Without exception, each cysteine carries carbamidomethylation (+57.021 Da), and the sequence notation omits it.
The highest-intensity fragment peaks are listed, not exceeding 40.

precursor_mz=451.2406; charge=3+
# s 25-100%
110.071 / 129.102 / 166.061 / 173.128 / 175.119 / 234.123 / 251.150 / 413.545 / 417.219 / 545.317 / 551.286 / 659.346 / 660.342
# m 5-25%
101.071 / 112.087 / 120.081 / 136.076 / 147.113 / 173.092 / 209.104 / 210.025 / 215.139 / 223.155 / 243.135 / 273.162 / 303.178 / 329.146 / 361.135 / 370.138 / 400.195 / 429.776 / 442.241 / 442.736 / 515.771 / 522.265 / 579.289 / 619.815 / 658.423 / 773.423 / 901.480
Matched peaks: 175.119 (y1 +R), 303.178 (y2 +Q), 417.219 (y3 +N), 545.317 (y4 +K), 273.162 (y4++), 660.342 (y5 +D), 773.423 (y6 +L), 901.480 (y7 +Q), 515.771 (y8++ +E), 551.286 (y9++ +A), 619.815 (y10++ +H), 413.545 (y10+++), 251.150 (b2 +LH), 579.289 (b5 +AEQ), 400.195 (y3-NH3), 442.241 (y7-H2O++), 442.736 (y7-NH3++), 223.155 (a2), 209.104 (int. HA), 329.146 (int. AEQ), 101.071 (immonium Q), 110.071 (immonium H), 112.087 (immonium R-NH3)
Peptide call: LHAEQLDKNQR
Assignment confidence: 0.99
Could also be: none in contention
Error: -0.3 ppm
Cleavages seen: 10 of 10
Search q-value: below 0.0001
Organism: Drosophila melanogaster
Stretches of unproven order: none

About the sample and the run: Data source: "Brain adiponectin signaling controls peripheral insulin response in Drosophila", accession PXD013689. Sample species: Drosophila melanogaster. The sample: material: whole larvae lysate; extract: anti-Myc immunoprecipitation. The digesting enzyme was trypsin. Data were collected on Q Exactive.